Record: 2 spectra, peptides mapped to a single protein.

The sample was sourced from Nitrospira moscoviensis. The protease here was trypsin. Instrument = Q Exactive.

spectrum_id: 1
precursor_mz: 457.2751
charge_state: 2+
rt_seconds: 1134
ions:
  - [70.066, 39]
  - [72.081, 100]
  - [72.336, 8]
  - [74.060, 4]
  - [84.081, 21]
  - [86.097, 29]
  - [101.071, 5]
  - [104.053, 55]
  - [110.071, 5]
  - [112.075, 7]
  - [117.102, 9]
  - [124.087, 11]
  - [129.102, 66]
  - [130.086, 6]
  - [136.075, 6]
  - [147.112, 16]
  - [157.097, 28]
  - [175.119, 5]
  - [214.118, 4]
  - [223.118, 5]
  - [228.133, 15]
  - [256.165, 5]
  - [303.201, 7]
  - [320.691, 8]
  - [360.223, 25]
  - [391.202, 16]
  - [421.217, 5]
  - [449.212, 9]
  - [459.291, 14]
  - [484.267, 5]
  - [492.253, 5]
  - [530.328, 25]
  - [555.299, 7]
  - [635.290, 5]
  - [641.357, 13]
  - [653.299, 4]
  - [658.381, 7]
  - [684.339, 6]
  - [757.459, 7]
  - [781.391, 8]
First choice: GVVQAVGK[Formyl]K 90%
Peak assignments:
* 147.11 = y1
* 303.20 = y2
* 360.22 = y3
* 459.29 = y4
* 530.33 = y5
* 658.38 = y6
* 757.46 = y7
* 157.10 = b2
* 256.17 = b3
* 130.09 = y1-NH3
* 641.36 = y6-NH3
* 129.10 = a2
* 214.12 = internal GK[Formyl]
* 228.13 = internal VQ
* 72.08 = imm V
* 84.08 = imm K-NH3
* 101.07 = imm Q

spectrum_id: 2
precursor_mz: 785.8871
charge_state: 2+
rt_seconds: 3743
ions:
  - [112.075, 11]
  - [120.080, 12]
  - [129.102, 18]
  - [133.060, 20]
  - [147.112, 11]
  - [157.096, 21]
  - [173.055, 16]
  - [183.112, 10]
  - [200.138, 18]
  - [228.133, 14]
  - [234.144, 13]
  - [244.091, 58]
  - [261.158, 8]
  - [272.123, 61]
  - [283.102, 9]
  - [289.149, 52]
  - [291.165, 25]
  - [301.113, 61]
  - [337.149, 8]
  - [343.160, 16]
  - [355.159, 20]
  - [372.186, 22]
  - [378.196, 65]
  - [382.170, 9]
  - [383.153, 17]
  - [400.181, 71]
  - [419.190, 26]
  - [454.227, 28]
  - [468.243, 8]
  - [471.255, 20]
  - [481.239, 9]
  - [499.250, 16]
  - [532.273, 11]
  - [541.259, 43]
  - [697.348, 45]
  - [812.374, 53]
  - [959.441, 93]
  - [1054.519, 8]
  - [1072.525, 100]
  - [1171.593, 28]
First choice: VGDQVLFDK[Formyl]YSGSK 90%
Peak assignments:
* 147.11 = y1
* 234.14 = y2
* 291.17 = y3
* 378.20 = y4
* 541.26 = y5
* 697.35 = y6
* 812.37 = y7
* 959.44 = y8
* 1072.53 = y9
* 1171.59 = y10
* 157.10 = b2
* 272.12 = b3
* 400.18 = b4
* 499.25 = b5
* 1054.52 = y9-H2O
* 382.17 = b4-H2O
* 383.15 = b4-NH3
* 481.24 = b5-H2O
* 129.10 = a2
* 372.19 = a4
* 471.26 = a5
* 173.06 = internal GD
* 200.14 = internal QV-CO
* 228.13 = internal QV
* 244.09 = internal DQ
* 261.16 = internal LF
* 301.11 = internal GDQ
* 343.16 = internal DQV
* 419.19 = internal FDK[Formyl]
* 532.27 = internal LFDK[Formyl]
* 120.08 = imm F

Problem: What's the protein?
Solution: Co-chaperonin GroES (groS, A0A0K2GAU8).

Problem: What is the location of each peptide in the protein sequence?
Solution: GVVQAVGKK (50-58), VGDQVLFDKYSGSK (64-77).

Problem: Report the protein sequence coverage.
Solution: The covered part amounts to 23 of 99 residues (23%).